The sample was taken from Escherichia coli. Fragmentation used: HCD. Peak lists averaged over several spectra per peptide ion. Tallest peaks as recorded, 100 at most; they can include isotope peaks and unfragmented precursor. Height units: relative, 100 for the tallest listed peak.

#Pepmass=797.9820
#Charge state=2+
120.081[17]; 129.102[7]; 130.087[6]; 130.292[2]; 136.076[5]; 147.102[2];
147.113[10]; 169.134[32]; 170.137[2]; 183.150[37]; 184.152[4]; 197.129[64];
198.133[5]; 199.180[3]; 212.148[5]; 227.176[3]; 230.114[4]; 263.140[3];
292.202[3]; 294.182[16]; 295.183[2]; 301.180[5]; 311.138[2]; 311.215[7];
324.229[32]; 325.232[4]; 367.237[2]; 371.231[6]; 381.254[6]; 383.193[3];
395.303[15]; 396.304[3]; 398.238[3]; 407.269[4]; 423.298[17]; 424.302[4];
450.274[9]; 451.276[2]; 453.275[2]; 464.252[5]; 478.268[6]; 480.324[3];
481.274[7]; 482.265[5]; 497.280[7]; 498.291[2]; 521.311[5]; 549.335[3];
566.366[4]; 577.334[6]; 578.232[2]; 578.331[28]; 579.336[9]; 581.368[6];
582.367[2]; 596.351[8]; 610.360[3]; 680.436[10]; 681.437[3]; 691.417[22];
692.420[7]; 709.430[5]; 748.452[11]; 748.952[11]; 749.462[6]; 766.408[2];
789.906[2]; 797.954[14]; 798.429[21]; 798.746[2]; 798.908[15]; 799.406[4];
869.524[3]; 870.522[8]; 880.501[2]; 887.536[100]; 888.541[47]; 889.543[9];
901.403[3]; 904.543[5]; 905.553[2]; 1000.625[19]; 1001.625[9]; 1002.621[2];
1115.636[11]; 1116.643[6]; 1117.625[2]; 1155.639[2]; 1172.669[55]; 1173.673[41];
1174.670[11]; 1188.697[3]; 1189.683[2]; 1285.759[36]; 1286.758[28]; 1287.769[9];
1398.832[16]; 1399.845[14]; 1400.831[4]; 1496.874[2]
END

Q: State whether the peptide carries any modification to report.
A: No modification to report.

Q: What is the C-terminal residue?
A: Lysine, written K.

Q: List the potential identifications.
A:
1. VPLLGDIPVIGNLFK (confidence 0.99)

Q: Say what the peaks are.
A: y8 = 887.54 | b2 = 197.13 | y11 = 1172.67 | y8 iso1 = 888.54 | y11 iso1 = 1173.67 | y12 = 1285.76 | internal PLL = 324.23 | a2 = 169.13 | y12 iso1 = 1286.76 | y5 = 578.33 | y6 = 691.42 | y9 = 1000.63 | imm F = 120.08 | b4 = 423.30 | y2 = 294.18 | y13 = 1398.83 | a4 = 395.30 | y13 iso1 = 1399.85 | y11 iso2 = 1174.67 | y14 2+ iso1 = 748.95 | y10 = 1115.64 | y14 2+ = 748.45 | y1 = 147.11 | y5 iso1 = 579.34 | y9 iso1 = 1001.63 | y8 iso2 = 889.54 | y12 iso2 = 1287.77 | y8-NH3 = 870.52 | y1-H2O = 129.10 | y6 iso1 = 692.42 | internal PVIGN = 481.27 | internal PLLG = 381.25 | y14 2+ iso2 = 749.46 | y10 iso1 = 1116.64 | y1-NH3 = 130.09 | b6-H2O = 577.33 | y4 = 521.31 | b9 = 904.54 | b2 iso1 = 198.13 | y13 iso2 = 1400.83 | y3 = 407.27 | b4 iso1 = 424.30 | internal PLL iso1 = 325.23 | a4 iso1 = 396.30 | b3-H2O = 292.20 | internal LL-CO = 199.18 | internal GDIP = 383.19 | b5 = 480.32 | internal LL = 227.18 | internal IGNL = 398.24 | b12 = 1188.70 | internal PVIG = 367.24 | b9 iso1 = 905.55 | b12 iso1 = 1189.68 | y9 iso2 = 1002.62 | a2 iso1 = 170.14 | y11-NH3 = 1155.64 | y2 iso1 = 295.18

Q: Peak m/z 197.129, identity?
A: At m/z 197.129 the ion is b2, which denotes the first 2 residues (VP), charge 1+.

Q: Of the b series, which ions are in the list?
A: b2, b4, b5, b9 and b12.

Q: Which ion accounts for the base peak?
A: m/z 887.536 is labelled y8, which refers to the last 8 residues (PVIGNLFK), charge 1+.

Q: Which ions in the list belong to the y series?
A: y1, y2, y3, y4, y5, y6, y8, y9, y10, y11, y12, y13 and y14.